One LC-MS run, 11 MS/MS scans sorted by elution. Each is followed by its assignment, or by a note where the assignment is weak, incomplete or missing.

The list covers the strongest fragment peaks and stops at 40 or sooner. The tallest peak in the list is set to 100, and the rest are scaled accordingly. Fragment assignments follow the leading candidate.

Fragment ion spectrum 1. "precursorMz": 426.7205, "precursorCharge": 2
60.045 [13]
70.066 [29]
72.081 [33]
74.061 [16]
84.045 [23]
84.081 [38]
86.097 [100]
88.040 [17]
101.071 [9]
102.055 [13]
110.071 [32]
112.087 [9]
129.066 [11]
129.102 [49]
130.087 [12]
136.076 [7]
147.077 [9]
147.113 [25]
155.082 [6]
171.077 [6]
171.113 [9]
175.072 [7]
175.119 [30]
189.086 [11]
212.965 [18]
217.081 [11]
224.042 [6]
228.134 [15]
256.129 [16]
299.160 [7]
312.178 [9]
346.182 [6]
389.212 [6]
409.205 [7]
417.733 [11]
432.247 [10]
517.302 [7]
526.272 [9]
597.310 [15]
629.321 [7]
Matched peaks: no assignments
Likeliest peptide: not identified

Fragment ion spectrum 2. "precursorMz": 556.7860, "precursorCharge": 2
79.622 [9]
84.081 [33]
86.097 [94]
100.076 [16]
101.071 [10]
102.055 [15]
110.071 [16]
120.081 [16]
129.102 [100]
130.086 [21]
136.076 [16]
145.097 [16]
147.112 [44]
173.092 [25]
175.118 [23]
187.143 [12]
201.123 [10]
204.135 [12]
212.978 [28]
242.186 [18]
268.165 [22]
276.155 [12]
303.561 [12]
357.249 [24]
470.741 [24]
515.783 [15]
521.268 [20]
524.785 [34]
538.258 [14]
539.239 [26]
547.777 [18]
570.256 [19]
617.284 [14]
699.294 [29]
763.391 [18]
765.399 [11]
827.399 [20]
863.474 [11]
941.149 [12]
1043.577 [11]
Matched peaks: [(147.11, "y1"), (276.16, "y2"), (570.26, "y4"), (699.29, "y5"), (827.40, "y6"), (470.74, "y7^2+"), (521.27, "y8^2+"), (173.09, "b2"), (129.10, "y1-H2O"), (130.09, "y1-NH3"), (268.17, "b3-H2O"), (145.10, "a2"), (524.79, "prec-CH4SO^2+"), (547.78, "prec-H2O^2+"), (242.19, "int. LK"), (84.08, "immonium K-NH3"), (86.10, "immonium L/I"), (102.06, "immonium E"), (120.08, "immonium F")]
Likeliest peptide: ATLKEFM[+15.9949]EK
Confidence: confident, 99%
Mods: oxidation on M7; Share of listed intensity explained: 65%; Protein: Serine hydroxymethyltransferase, cytosolic (SHMT1, Q5E9P9)

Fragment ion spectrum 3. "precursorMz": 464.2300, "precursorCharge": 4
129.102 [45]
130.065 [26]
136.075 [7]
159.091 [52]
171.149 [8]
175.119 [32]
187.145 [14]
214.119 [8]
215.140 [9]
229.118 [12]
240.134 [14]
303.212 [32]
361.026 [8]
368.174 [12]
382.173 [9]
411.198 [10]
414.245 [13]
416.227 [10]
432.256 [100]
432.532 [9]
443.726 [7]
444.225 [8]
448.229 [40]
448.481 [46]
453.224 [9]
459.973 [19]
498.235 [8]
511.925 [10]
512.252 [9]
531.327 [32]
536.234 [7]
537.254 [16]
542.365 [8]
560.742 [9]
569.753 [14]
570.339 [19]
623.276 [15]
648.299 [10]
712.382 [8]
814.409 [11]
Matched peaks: [(175.12, "y1"), (303.21, "y2"), (432.26, "y3"), (531.33, "y4"), (416.23, "y6^2+"), (453.22, "y10^3+"), (240.13, "b2"), (382.17, "b6^2+"), (414.25, "y3-H2O"), (814.41, "y6-NH3"), (560.74, "b9-NH3^2+"), (448.23, "prec-CH4SO^4+"), (459.97, "prec-NH3^4+"), (229.12, "int. VE"), (159.09, "immonium W"), (448.48, "prec-CH4SO^4+ M+1")]
Likeliest peptide: [-17.0265]-QKEQEHM[+15.9949]INWVEKR
Confidence: confident, 99%
Mods: cyclisation to pyroglutamate on the N-terminus and oxidation on M7; Share of listed intensity explained: 60%; Protein: ATP synthase peripheral stalk subunit b, mitochondrial (ATP5PB, P13619)

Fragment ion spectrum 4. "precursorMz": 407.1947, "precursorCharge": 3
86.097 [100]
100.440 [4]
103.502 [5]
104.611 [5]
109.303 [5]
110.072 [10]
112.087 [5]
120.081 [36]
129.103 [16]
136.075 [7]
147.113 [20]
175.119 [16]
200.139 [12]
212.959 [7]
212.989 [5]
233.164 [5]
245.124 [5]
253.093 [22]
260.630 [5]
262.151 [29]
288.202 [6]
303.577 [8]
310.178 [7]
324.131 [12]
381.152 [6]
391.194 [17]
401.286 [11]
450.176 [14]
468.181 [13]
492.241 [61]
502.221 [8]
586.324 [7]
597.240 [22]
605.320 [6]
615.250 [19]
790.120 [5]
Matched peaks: [(175.12, "y1"), (262.15, "y2"), (391.19, "y3"), (492.24, "y4"), (605.32, "y5"), (253.09, "b2"), (324.13, "b3"), (381.15, "b4"), (468.18, "b5"), (615.25, "b6"), (245.12, "y2-NH3"), (450.18, "b5-H2O"), (597.24, "b6-H2O"), (86.10, "immonium L/I"), (110.07, "immonium H"), (112.09, "immonium R-NH3"), (120.08, "immonium F")]
Likeliest peptide: DHAGSFLTESR
Confidence: confident, 99%
Mods: none; Share of listed intensity explained: 73%; Protein: Mitochondrial potassium channel ATP-binding subunit (ABCB8, G3MYQ9)

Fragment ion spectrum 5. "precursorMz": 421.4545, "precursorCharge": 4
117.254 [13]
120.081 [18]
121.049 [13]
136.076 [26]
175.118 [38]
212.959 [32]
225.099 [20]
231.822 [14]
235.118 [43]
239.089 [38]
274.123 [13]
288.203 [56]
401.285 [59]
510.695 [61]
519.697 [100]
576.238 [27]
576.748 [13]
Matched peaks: [(175.12, "y1"), (288.20, "y2"), (401.29, "y3"), (235.12, "b2"), (519.70, "b9^2+"), (576.24, "b10^2+"), (510.70, "b9-H2O^2+"), (225.10, "int. SH"), (136.08, "immonium Y")]
Likeliest peptide: HPGEDYSHDLMLLR
Confidence: probable, 90%
Mods: none; Share of listed intensity explained: 74%; Protein: tissue kallikrein (KLK1, Q6H320)

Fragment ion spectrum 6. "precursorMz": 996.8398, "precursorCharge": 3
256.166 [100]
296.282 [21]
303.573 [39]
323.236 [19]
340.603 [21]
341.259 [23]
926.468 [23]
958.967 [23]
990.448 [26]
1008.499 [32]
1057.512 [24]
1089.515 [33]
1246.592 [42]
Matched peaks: [(990.45, "y7"), (1089.52, "y19^2+"), (1246.59, "y23^2+"), (256.17, "b3"), (926.47, "y7-CH4SO")]
Likeliest peptide: IAALQSAGVVVSM[+15.9949]SPAQLGTTM[+15.9949]YKEFEK
Confidence: possible, 60%

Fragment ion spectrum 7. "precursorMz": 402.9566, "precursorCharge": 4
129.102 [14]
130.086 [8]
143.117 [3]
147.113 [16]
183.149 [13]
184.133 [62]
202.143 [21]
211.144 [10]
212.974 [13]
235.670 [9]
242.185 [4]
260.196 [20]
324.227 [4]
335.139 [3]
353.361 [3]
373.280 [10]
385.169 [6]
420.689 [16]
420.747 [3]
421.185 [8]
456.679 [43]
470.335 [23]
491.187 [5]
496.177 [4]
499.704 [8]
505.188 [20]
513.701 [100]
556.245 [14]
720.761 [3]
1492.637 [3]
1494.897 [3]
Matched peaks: no assignments
Likeliest peptide: no confident match

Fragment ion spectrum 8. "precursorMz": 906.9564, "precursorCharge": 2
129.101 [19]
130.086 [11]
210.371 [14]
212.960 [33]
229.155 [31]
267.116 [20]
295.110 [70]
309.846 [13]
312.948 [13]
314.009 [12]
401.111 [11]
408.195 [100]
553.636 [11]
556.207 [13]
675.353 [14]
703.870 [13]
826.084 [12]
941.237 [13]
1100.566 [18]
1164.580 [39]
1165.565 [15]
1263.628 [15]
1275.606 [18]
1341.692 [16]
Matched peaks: [(1164.58, "y10"), (295.11, "b2"), (408.20, "b3"), (129.10, "y1-H2O"), (130.09, "y1-NH3"), (1275.61, "y11-NH3"), (267.12, "a2")]
Likeliest peptide: M[+15.9949]FLLQGAQMLQM[+15.9949]LEK
Confidence: possible, 55%

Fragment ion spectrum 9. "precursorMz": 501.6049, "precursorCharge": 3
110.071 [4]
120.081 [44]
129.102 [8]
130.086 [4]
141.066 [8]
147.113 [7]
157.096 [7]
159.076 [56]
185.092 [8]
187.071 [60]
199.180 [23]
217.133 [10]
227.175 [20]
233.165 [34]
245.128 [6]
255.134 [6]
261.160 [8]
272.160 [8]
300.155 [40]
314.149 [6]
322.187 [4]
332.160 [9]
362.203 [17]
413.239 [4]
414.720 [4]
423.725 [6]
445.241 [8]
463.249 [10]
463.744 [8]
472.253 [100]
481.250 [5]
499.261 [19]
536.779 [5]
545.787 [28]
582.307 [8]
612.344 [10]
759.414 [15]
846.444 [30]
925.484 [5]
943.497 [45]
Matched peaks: [(147.11, "y1"), (362.20, "y3"), (499.26, "y4"), (612.34, "y5"), (759.41, "y6"), (846.44, "y7"), (423.73, "y7^2+"), (943.50, "y8"), (472.25, "y8^2+"), (545.79, "y9^2+"), (187.07, "b2"), (300.16, "b3"), (413.24, "b4"), (129.10, "y1-H2O"), (130.09, "y1-NH3"), (481.25, "y4-H2O"), (414.72, "y7-H2O^2+"), (925.48, "y8-H2O"), (463.25, "y8-H2O^2+"), (463.74, "y8-NH3^2+"), (536.78, "y9-H2O^2+"), (159.08, "a2"), (272.16, "a3"), (157.10, "int. PS-CO"), (185.09, "int. PS"), (199.18, "int. LL-CO"), (217.13, "int. FP-CO"), (227.18, "int. LL"), (233.17, "int. LF-CO"), (245.13, "int. FP"), (261.16, "int. LF"), (314.15, "int. FPS-H2O"), (332.16, "int. FPS"), (445.24, "int. LFPS"), (582.31, "int. PSFIH"), (110.07, "immonium H"), (120.08, "immonium F")]
Likeliest peptide: DALLFPSFIHSQK
Confidence: confident, 99%
Mods: none; Share of listed intensity explained: 97%; Protein: Catalase (CAT, P00432)

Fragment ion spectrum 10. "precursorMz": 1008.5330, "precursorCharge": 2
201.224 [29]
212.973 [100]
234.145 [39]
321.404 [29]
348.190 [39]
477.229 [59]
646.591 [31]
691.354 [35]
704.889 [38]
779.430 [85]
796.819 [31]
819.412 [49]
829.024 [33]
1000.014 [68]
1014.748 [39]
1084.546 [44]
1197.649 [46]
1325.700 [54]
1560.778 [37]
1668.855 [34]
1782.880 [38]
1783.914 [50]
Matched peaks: [(234.15, "y2"), (348.19, "y3"), (477.23, "y4"), (691.35, "y6"), (819.41, "y8"), (779.43, "y14^2+"), (1084.55, "b9"), (1197.65, "b10"), (1325.70, "b12"), (1668.86, "b15"), (1783.91, "y16-H2O"), (704.89, "b13-H2O^2+"), (1000.01, "prec-NH3^2+")]
Likeliest peptide: TIEDLRDQILGATIENSK
Confidence: probable, 90%
Mods: none; Share of listed intensity explained: 63%; Protein: Keratin, type I cytoskeletal 19 (KRT19, P08728)

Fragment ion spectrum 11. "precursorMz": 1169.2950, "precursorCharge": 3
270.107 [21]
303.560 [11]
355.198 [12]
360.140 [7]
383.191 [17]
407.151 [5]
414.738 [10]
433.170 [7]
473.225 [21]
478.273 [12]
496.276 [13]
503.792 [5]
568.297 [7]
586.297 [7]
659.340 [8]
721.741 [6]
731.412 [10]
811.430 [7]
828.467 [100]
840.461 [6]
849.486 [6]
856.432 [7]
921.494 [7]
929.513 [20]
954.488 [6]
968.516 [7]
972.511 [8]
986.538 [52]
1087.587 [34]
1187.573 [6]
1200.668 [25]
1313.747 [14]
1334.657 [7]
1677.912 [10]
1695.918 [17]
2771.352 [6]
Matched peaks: [(478.27, "y4"), (731.41, "y7"), (828.47, "y8"), (414.74, "y8^2+"), (929.51, "y9"), (986.54, "y10"), (1087.59, "y11"), (1200.67, "y12"), (1313.75, "y13"), (1695.92, "y17"), (360.14, "b3"), (473.23, "b4"), (586.30, "b5"), (972.51, "b8"), (1187.57, "b10"), (1334.66, "b11"), (811.43, "y8-NH3"), (968.52, "y10-H2O"), (1677.91, "y17-H2O"), (921.49, "y18-NH3^2+"), (568.30, "b5-H2O"), (954.49, "b8-H2O"), (270.11, "int. PGD"), (383.19, "int. PGDI"), (433.17, "int. YPGD"), (496.28, "int. PGDII")]
Likeliest peptide: TEELITWVSQFVTLYPGDIILTGTPPGVGVFR
Confidence: probable, 90%
Mods: none; Share of listed intensity explained: 86%

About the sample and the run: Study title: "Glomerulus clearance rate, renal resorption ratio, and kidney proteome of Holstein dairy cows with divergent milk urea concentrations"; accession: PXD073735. Taxonomy: Bos taurus. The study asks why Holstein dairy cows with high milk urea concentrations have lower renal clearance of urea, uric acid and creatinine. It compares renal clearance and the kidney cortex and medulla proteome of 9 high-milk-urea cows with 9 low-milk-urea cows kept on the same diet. Experimental condition: strain: German Holstein; material: kidney cortex and medulla; medium: total mixed ration, 15% crude protein. Digestion was done with trypsin. The peptides were measured on Q Exactive HF.